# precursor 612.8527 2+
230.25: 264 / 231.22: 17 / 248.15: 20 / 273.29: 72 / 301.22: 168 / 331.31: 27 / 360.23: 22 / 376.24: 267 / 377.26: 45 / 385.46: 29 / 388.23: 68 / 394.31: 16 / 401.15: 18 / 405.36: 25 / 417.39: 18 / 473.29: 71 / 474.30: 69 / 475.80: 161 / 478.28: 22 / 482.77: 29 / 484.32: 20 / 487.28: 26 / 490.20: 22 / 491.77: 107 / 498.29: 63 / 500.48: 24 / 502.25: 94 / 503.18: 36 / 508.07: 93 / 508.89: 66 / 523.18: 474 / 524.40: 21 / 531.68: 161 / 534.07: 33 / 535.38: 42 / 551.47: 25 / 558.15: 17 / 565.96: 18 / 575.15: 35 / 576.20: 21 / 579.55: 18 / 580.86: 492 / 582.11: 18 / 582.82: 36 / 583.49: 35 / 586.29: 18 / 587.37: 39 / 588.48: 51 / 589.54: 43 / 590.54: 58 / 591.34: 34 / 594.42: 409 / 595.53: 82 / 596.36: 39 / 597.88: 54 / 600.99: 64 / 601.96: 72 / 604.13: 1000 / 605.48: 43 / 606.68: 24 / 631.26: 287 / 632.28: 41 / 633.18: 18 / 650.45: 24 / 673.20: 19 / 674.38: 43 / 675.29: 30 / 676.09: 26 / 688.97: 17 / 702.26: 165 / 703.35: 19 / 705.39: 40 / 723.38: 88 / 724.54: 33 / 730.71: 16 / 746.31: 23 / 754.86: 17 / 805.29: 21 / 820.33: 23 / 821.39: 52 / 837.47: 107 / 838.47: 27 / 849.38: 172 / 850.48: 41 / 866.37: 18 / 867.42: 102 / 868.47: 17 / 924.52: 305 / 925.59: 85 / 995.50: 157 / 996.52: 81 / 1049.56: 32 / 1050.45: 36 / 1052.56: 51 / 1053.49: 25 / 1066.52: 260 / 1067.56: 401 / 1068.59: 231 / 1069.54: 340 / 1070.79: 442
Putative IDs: {"(+229.16)-ASNEAFK(+229.16)": "99%"}
PTMs: a TMT 6/10/11-plex tag on the N-terminus and a TMT 6/10/11-plex tag on K7 | Chemical formula: C49[13C]8H91N11[15N]2O16 | Calculated monoisotopic mass: 1223.6916 Da | Precursor mass error: -0.6 ppm | Cleavages seen: 6 of 6 | Source protein: B-cell receptor-associated protein 31 (BCAP31, P51572) | Protein positions: 131-137 | Taxon: Homo sapiens
What each peak is: b1 at 301.22, a2 at 360.23, y1 at 376.24, y1 isotope at 377.26, b2 at 388.23, b3 at 502.25, b3 isotope at 503.18, y2 at 523.18, y3 at 594.42, y3 isotope at 595.53, prec-H2O++ at 604.13, b4 at 631.26, b4 isotope at 632.28, b5 at 702.26, b5 isotope at 703.35, y4-H2O at 705.39, y4 at 723.38, y4 isotope at 724.54, a6 at 821.39, y5 at 837.47, y5 isotope at 838.47, b6 at 849.38, b6 isotope at 850.48, y6 at 924.52, y6 isotope at 925.59

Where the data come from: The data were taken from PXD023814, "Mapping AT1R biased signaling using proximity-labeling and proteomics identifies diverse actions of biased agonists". Taxonomy: Homo sapiens. The sample: material: cells (streptavidin-enriched proximity-labeled proteins); genotype: doxycycline-inducible AT1R-APEX overexpression; extract: biotin-streptavidin enrichment; method: TMT multiplexed labeling, Orbitrap. Proteins were proteolysed with trypsin. Fragmentation method: CID. Fragment tolerance: 0.5 m/z.